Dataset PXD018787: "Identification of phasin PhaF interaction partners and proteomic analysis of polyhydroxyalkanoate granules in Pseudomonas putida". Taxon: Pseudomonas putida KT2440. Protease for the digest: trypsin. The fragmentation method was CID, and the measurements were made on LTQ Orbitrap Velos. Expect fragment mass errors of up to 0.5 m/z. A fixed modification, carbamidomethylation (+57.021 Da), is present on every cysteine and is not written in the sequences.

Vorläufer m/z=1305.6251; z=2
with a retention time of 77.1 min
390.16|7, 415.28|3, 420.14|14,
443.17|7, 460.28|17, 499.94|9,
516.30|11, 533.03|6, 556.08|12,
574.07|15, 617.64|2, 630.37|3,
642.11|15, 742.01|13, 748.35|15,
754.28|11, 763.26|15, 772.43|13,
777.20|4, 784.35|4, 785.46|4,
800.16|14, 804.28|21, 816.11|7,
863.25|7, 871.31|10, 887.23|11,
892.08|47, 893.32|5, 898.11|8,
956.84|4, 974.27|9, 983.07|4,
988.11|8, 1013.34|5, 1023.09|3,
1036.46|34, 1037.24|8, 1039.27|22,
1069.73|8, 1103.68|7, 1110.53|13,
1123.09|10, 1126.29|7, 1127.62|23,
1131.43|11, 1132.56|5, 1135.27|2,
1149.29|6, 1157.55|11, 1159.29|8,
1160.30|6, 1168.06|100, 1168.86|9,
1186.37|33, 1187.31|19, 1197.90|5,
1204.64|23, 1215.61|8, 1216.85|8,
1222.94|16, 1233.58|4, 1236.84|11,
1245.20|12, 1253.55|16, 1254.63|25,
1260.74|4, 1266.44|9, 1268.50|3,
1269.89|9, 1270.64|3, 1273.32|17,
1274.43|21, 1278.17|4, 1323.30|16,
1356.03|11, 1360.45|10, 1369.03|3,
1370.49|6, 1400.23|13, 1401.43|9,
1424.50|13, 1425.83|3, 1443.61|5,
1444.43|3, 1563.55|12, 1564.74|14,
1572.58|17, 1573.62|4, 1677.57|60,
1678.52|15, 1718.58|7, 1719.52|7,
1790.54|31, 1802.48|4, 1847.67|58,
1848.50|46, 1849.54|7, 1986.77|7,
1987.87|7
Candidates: {"FQPYAGVGINYTLFFDEDLSSAR": 0.98}
Modifications: none | Molecular formula: C121H172N28O37 | Theoretical neutral mass: 2609.2438 Da | Bonds covered: 12 of 22 | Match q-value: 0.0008 | Protein: Outer membrane protein OprG (oprG, Q88QI8) | Position in protein: 128-150
Ion assignments: 1168.06 y21++; 1677.57 y14; 1847.67 y16; 892.08 y8; 1848.50 y16 iso1; 1186.37 y10; 1790.54 y15; 1039.27 y9; 1187.31 y10 iso1; 1222.94 y22-H2O++; 763.26 b7; 1678.52 y14 iso1; 420.14 y4; 1564.74 y13 iso1; 1110.53 y20-H2O++; 1424.50 b13; 1563.55 y13; 974.27 y17++; 1719.52 b15 iso1; 1986.77 y18-NH3; 1718.58 b15; 1987.87 y18-NH3 iso1; 533.03 y5; 777.20 y7